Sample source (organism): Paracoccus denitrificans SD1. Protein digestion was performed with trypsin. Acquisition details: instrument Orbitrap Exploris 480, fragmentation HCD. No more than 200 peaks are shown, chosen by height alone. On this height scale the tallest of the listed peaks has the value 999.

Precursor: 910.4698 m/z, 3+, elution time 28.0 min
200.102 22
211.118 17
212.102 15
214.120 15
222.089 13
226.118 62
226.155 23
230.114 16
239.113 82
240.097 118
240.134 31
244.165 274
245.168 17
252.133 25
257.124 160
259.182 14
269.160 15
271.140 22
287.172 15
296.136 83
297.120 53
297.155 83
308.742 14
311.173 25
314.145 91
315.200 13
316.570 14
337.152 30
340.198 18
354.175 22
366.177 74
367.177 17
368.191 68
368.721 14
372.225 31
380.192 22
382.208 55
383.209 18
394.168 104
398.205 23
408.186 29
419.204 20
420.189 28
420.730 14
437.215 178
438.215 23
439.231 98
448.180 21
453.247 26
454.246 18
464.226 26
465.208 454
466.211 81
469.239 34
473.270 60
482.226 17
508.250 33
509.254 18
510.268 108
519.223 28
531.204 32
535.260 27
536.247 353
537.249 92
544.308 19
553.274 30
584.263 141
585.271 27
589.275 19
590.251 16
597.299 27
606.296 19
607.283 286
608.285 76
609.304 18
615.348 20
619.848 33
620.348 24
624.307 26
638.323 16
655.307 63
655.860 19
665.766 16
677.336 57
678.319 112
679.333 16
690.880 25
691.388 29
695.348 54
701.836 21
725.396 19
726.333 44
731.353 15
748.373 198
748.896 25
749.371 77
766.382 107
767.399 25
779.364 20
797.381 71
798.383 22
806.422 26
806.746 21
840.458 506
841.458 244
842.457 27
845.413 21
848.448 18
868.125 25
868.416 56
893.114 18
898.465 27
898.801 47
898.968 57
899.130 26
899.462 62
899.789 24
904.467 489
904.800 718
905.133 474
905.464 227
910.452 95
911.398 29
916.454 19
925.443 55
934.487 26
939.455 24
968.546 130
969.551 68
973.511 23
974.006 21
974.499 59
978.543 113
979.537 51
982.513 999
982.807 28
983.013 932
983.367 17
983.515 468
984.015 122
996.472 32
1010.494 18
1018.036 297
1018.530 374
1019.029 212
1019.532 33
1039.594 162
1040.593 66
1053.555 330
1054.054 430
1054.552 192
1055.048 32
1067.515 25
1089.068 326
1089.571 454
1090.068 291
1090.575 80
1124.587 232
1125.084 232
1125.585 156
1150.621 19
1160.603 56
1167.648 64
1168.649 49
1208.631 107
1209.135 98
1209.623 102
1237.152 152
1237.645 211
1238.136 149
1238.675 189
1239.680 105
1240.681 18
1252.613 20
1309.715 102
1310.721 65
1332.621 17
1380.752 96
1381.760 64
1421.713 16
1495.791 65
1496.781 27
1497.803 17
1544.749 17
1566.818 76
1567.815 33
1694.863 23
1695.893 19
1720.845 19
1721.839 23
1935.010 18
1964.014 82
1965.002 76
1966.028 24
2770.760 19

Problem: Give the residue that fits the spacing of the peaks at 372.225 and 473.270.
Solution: The observed gap, 101.045, agrees with the residue mass of threonine (T), 101.048.

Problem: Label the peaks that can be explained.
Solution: y2 at 244.17, y3 at 315.20, y4 at 372.23, y5 at 473.27, y6 at 544.31, y7 at 615.35, y9 at 840.46, y9²⁺ at 420.73, y10 at 968.55, y11 at 1039.59, y12 at 1167.65, y13 at 1238.68, y13²⁺ at 619.85, y14 at 1309.72, y15 at 1380.75, y15²⁺ at 690.88, y16 at 1495.79, y17 at 1566.82, y18 at 1694.86, y19²⁺ at 898.47, y21 at 1964.01, y21²⁺ at 982.51, y22²⁺ at 1018.04, y23²⁺ at 1053.56, y24²⁺ at 1089.07, y25²⁺ at 1124.59, y27²⁺ at 1208.63, y28²⁺ at 1237.15, b2 at 257.12, b3 at 314.15, b5 at 482.23, b6 at 553.27, b7 at 624.31, b8 at 695.35, b9 at 766.38, b11 at 934.49, y2-H2O at 226.16, y8-H2O at 725.40, y12-NH3 at 1150.62, y21-H2O²⁺ at 973.51, b2-H2O at 239.11, b2-NH3 at 240.10, b3-H2O at 296.14, b3-NH3 at 297.12, b4-NH3 at 394.17, b5-H2O at 464.23, b5-NH3 at 465.21, b6-H2O at 535.26, b6-NH3 at 536.25, b7-H2O at 606.30, b7-NH3 at 607.28, b8-H2O at 677.34, b8-NH3 at 678.32, b9-H2O at 748.37, b10-H2O at 845.41, b11-H2O at 916.45, b15-NH3 at 1332.62, b18-H2O at 1544.75, prec-H2O³⁺ at 904.47, int QA at 200.10, int TQ-H2O at 212.10, int AAA at 214.12, int PQ at 226.12, int TQ at 230.11, int PAA at 240.13, int AAQ at 271.14, int PQA at 297.16, int PAAA at 311.17, int QGPA at 354.18, int PQAA at 368.19, int PAAAA at 382.21, int PATQ at 398.21, int PAAAAA at 453.25, int PATQA at 469.24, int PATQAD at 584.26, y2 13C at 245.17, int PAAAA 13C at 383.21, b5-NH3 13C at 466.21, b6-NH3 13C at 537.25, int PATQAD 13C at 585.27, b7-NH3 13C at 608.29, y13²⁺ 13C at 620.35, y15²⁺ 13C at 691.39, b9-H2O 13C at 749.37, y9 13C at 841.46, y9 13C2 at 842.46, y19²⁺ 13C at 898.97, y19²⁺ 13C2 at 899.46, prec-H2O³⁺ 13C at 904.80, prec-H2O³⁺ 13C2 at 905.13, prec-H2O³⁺ 13C3 at 905.46, y10 13C at 969.55, y21-H2O²⁺ 13C at 974.01, y21²⁺ 13C at 983.01, y21²⁺ 13C2 at 983.52, y21²⁺ 13C3 at 984.02, y22²⁺ 13C at 1018.53, y22²⁺ 13C2 at 1019.03, y22²⁺ 13C3 at 1019.53, y11 13C at 1040.59, y23²⁺ 13C at 1054.05, y23²⁺ 13C2 at 1054.55, y23²⁺ 13C3 at 1055.05, y24²⁺ 13C at 1089.57, y24²⁺ 13C2 at 1090.07, y24²⁺ 13C3 at 1090.58, y25²⁺ 13C at 1125.08, y25²⁺ 13C2 at 1125.59, y12 13C at 1168.65, y27²⁺ 13C at 1209.14, y28²⁺ 13C at 1237.65, y28²⁺ 13C2 at 1238.14, y13 13C at 1239.68, y13 13C2 at 1240.68, y14 13C at 1310.72, y15 13C at 1381.76, y16 13C at 1496.78, y17 13C at 1567.82, y21 13C at 1965.00

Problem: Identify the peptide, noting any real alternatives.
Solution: QQGPAAAAAPATQADAAAQAKPQAATGAPK
Probability: 99%
Competing matches: none

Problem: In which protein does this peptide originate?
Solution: Capsule polysaccharide export protein-like protein (Pden_2126, A1B3X4), residues 23 to 52.

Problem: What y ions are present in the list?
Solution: y2, y3, y4, y5, y6, y7, y9, y10, y11, y12, y13, y14, y15, y16, y17, y18, y19, y21, y22, y23, y24, y25, y27 and y28.

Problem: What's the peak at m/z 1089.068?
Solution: m/z 1089.068 represents y24²⁺, namely the last 24 residues (AAAPATQADAAAQAKPQAATGAPK), charge 2+.

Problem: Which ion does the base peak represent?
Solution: The ion observed at m/z 982.513 is y21²⁺. It represents the last 21 residues (PATQADAAAQAKPQAATGAPK), charge 2+.